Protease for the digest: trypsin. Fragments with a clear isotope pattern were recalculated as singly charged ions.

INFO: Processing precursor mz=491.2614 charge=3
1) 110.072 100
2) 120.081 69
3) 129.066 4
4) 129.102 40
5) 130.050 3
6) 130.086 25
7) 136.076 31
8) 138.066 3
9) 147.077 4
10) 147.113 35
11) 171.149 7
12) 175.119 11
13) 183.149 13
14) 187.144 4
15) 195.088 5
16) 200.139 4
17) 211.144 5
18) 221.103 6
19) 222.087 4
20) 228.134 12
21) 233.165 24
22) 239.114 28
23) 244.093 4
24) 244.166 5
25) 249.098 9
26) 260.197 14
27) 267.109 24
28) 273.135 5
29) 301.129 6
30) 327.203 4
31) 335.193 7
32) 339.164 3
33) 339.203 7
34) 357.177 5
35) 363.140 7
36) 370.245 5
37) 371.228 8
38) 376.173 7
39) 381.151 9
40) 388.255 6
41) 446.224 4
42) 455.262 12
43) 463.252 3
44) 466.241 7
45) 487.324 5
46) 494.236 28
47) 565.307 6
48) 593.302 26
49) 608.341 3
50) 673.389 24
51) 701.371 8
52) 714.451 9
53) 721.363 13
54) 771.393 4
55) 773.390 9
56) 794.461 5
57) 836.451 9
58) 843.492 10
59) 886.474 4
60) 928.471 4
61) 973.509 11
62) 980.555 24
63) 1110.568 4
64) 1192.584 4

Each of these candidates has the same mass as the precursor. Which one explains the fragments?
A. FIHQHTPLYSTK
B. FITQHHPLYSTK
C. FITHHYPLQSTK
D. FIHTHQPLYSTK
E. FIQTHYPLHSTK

Answer C: FITHHYPLQSTK.

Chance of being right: 99%
Marked peaks: H immonium = 110.072; F immonium = 120.081; y1-H2O = 129.102; y1-NH3 = 130.086; Y immonium = 136.076; y1 = 147.113; internal-PL-CO = 183.149; internal-PL = 211.144; internal-TH-H2O = 221.103; a2 = 233.165; internal-TH = 239.114; internal-HY-CO = 273.135; internal-HY = 301.129; y3 = 335.193; internal-PLQ = 339.203; internal-THH = 376.173; y4-NH3 = 446.224; y4 = 463.252; y6 = 673.389; y7 = 836.451; y8 = 973.509; y9 = 1110.568